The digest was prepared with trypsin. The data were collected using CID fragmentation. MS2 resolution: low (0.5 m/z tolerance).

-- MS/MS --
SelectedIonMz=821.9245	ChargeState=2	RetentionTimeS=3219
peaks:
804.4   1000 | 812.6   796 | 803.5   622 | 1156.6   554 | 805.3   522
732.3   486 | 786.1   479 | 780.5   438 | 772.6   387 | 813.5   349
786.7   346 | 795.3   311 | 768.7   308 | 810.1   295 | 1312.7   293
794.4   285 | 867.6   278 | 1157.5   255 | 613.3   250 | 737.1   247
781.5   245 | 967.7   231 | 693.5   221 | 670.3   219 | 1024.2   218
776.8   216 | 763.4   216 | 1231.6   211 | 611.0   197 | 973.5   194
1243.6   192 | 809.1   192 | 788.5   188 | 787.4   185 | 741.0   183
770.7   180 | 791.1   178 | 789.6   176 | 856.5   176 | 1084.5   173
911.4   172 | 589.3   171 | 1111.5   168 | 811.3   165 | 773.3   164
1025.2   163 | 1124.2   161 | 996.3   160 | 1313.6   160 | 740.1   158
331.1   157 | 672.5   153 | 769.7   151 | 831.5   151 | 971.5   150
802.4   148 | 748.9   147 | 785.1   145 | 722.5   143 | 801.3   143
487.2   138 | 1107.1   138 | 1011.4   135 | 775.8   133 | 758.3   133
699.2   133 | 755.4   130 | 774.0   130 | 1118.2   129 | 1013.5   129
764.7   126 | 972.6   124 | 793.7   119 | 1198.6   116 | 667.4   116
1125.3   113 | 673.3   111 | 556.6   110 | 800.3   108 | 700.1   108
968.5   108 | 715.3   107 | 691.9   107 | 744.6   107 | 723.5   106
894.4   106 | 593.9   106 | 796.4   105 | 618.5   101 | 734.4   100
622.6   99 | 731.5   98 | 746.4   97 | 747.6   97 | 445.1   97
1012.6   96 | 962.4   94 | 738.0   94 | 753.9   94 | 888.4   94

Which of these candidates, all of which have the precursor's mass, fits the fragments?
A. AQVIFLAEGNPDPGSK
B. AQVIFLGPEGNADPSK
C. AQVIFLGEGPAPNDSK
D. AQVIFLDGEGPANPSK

Answer: D

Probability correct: 99%
Peak annotations:
* 812.6 = precursor-H2O²⁺
* 786.7 = y15²⁺
* 1312.7 = b13
* 613.3 = y6
* 670.3 = y7
* 1231.6 = y12
* 973.5 = b9
* 787.4 = b7
* 856.5 = y9
* 1084.5 = y11
* 1313.6 = b13 13C
* 331.1 = y3
* 672.5 = b6
* 971.5 = y10
* 1013.5 = b10-NH3
* 1198.6 = b12
* 445.1 = y4